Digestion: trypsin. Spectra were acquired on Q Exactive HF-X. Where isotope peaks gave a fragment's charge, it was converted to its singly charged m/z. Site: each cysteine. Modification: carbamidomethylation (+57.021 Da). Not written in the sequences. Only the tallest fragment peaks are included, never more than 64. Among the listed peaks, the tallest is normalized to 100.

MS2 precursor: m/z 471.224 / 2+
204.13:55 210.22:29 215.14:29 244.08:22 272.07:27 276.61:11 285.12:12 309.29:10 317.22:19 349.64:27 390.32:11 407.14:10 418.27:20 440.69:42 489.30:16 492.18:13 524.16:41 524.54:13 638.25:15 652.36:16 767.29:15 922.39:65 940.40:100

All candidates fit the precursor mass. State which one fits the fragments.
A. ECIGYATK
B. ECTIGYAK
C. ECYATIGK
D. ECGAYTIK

C, peptide ECYATIGK.

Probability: 0.99
Labelled peaks: y2 204.13; b2-H2O 272.07; y3 317.22; y4 418.27; y5 489.30